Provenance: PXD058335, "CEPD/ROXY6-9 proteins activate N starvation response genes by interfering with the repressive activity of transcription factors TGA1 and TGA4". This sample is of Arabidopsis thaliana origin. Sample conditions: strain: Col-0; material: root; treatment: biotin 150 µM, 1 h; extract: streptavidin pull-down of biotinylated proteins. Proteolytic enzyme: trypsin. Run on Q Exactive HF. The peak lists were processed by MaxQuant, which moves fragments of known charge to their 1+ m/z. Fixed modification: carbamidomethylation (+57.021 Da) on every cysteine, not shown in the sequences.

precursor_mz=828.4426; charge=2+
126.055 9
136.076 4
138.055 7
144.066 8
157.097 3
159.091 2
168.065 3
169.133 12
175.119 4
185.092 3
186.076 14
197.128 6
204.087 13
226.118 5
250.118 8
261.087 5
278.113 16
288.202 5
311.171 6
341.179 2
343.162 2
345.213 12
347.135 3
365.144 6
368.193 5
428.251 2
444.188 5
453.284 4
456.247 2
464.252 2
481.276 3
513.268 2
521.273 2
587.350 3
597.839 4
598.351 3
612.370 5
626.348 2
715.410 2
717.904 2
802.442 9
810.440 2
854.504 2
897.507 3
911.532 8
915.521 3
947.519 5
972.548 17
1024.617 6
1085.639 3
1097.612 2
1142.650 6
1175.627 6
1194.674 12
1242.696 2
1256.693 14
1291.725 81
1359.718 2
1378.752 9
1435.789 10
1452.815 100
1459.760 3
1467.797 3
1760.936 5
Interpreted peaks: y3 = 345.213; y6 = 612.370; y9 = 897.507; y11 = 1097.612; y12 = 1194.674; y12++ = 597.839; y13 = 1291.725; y14 = 1378.752; b2 = 278.113; b3 = 365.144; b2-NH3 = 261.087; b3-H2O = 347.135; b4-H2O = 444.188; a2 = 250.118; internal DAVG = 343.162; imm. Y = 136.076
Candidate sequences:
  NYSPPSIDAVGPIPTK 0.85
Modified residues: none
Monoisotopic mass: 1654.8566 Da
Error: +8.5 ppm
Share of listed intensity explained: 34%
Bonds covered: 7 of 15
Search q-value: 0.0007
Neutral mass: 1654.871 Da
Order not fixed by the main ion series: N1-Y2, S6-I7, D8-V10, G11-I13, P14-K16